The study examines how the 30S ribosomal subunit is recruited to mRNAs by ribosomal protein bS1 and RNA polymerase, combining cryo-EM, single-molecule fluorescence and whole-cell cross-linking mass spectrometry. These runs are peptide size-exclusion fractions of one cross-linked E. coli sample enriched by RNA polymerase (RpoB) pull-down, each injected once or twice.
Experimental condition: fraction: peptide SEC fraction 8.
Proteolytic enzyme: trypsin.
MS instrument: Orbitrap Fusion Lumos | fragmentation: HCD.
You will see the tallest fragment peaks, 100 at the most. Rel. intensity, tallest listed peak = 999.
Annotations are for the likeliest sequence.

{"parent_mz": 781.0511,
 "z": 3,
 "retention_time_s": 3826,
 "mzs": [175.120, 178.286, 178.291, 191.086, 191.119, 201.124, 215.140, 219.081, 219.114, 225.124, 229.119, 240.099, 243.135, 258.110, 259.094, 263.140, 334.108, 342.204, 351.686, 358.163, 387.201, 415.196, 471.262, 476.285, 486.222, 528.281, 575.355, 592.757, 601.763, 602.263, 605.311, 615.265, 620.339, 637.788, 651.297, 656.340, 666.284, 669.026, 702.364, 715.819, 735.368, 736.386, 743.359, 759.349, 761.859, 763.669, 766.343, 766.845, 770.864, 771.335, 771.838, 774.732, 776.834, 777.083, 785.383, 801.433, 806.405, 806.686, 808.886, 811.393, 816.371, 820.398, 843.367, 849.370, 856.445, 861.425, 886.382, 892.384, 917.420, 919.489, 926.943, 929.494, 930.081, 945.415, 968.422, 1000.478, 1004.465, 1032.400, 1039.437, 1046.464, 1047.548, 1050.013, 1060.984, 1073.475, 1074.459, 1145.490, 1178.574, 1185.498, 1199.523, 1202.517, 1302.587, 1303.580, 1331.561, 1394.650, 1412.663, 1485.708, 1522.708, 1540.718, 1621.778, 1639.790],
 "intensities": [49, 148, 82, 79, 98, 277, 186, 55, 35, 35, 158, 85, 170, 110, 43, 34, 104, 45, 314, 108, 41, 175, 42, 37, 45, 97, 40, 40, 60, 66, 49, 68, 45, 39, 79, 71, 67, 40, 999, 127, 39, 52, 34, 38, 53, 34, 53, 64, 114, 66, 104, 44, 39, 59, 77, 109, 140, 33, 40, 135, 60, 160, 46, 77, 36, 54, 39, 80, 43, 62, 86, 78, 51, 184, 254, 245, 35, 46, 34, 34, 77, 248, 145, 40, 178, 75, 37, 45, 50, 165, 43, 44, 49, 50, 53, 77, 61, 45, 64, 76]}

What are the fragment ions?
175.120: y1
215.140: a2
225.124: b2-H2O
240.099: int(EQ-H2O)
243.135: b2
258.110: int(EQ)
342.204: b3
351.686: y6(2+)
471.262: b4-H2O
605.311: y5
702.364: y6
743.359: y13(2+)
761.859: b13-H2O(2+)
770.864: b13(2+)
801.433: y7
811.393: b14-H2O(2+)
820.398: b14(2+)
856.445: b7
861.425: y15(2+)
926.943: y16(2+)
929.494: y8
1000.478: y17(2+)
1050.013: y18(2+)
1178.574: b10-H2O
1394.650: b12-H2O
1412.663: b12
1485.708: y13
1522.708: b13-H2O
1540.718: b13
1621.778: b14-H2O
1639.790: b14

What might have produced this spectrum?
EIVFMVHPDQSEQVPGMIER
P(correct): 99%